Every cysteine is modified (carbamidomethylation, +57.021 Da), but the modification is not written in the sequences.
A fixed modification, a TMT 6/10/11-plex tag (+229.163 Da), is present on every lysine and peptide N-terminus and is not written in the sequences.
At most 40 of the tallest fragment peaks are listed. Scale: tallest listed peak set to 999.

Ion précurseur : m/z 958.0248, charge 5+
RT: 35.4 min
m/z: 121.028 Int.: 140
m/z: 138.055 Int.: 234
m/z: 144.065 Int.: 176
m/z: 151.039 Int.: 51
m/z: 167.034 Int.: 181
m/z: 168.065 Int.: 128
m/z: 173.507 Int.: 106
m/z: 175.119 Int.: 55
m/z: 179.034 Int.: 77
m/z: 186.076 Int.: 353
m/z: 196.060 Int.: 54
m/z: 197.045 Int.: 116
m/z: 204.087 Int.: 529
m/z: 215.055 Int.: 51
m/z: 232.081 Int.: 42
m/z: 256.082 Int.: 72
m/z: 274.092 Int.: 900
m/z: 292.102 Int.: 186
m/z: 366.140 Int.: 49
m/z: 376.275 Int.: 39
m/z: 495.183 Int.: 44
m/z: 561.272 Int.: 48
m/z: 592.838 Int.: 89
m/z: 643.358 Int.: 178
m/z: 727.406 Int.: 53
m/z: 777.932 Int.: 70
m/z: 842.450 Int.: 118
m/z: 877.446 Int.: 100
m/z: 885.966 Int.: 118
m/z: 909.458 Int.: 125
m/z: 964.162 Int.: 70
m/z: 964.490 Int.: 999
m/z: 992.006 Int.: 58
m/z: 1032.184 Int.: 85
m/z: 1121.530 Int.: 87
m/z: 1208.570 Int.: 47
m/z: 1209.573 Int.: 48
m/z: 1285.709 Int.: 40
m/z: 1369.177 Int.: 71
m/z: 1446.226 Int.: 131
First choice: no confident match

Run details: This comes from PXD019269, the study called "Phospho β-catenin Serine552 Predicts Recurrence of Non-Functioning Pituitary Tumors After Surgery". Sample organism: Homo sapiens. Recorded for this sample: material: pituitary tumour tissue; clinical group: non-functioning pituitary tumour; extract: TiO2 phosphopeptide enrichment; tmt channels: non-invasive/non-recurrent (126), invasive (127, 129), recurrent (130); fraction: bRPLC fraction 9. The peptides come from proteins digested with trypsin. Fragmentation by HCD; spectra measured on LTQ Orbitrap.